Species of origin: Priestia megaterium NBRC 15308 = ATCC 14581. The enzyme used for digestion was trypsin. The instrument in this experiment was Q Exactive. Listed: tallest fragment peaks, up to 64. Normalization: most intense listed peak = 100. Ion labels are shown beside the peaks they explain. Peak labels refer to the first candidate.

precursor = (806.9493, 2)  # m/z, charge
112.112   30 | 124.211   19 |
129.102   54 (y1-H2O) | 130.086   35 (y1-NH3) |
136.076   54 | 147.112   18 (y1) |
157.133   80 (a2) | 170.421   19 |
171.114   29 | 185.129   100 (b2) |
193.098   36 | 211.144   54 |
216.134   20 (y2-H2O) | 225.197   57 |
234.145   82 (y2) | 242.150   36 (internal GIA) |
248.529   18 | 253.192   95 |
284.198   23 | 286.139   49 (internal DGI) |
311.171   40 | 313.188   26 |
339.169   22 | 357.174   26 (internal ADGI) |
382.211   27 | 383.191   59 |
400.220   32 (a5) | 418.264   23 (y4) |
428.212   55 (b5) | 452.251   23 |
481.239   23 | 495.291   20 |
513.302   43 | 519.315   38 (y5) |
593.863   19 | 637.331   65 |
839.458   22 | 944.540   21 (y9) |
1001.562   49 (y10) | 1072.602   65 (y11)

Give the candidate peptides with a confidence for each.
LAADGIAGPNTLTAISK (confidence 0.99)

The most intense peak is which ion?
Assignment for m/z 185.129: b2, i.e. the first 2 residues (LA), charge 1+.

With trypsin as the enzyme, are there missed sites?
No missed cleavages.